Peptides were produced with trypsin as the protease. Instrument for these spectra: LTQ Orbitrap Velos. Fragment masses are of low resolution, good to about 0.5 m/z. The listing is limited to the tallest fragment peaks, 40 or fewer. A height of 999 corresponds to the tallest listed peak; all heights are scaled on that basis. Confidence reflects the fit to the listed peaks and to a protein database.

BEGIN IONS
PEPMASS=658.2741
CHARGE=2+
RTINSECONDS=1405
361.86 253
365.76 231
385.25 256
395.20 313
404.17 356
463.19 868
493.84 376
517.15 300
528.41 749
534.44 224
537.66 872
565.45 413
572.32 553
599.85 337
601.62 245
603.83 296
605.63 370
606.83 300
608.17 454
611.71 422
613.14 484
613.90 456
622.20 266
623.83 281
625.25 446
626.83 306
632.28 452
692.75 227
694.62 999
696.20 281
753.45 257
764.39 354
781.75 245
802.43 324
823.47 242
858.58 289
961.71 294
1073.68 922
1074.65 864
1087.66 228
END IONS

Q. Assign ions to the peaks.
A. y3 +C[Carbamidomethyl]QR = 463.19 | y4 +A = 534.44 | y5 +C[Carbamidomethyl] = 694.62 | y6 +E = 823.47 | y7²⁺ +Y = 493.84 | y8 +S = 1073.68 | y8²⁺ = 537.66

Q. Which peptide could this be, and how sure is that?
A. LESYEC[Carbamidomethyl]AC[Carbamidomethyl]QR
Est. probability: 99%
Not ruled out: none close

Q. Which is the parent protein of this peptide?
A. Agrin (AGRN, P31696), residues 1853 to 1862.

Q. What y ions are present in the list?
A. y3, y4, y5, y6, y7 and y8.

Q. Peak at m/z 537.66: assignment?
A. The identity of the m/z 537.66 peak is y8²⁺: the last 8 residues (SYECACQR), charge 2+.

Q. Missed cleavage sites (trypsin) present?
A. There are none.